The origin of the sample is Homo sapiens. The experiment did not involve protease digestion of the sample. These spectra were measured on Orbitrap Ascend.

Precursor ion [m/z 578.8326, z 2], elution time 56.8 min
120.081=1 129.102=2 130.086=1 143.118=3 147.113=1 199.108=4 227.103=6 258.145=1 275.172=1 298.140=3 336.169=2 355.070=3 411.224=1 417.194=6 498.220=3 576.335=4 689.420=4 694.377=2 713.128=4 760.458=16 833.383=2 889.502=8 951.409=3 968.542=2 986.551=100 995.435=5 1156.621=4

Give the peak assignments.
- y1-H2O, 129.10
- y1-NH3, 130.09
- a2, 143.12
- y1, 147.11
- int PE-CO, 199.11
- int PE, 227.10
- y2-NH3, 258.15
- y2, 275.17
- int PEA, 298.14
- int PEAL, 411.22
- y5, 576.34
- y6, 689.42
- y7, 760.46
- y8, 889.50
- y9-H2O, 968.54
- y9, 986.55

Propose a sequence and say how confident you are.
AVPEALSTIQK
Certainty: 99%

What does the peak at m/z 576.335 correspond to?
Identity of m/z 576.335: y5 - the last 5 residues (STIQK), charge 1+.

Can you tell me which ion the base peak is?
Assignment for m/z 986.551: y9, i.e. the last 9 residues (PEALSTIQK), charge 1+.

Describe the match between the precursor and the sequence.
The m/z calculates to 578.8322, so the error is +0.6 ppm.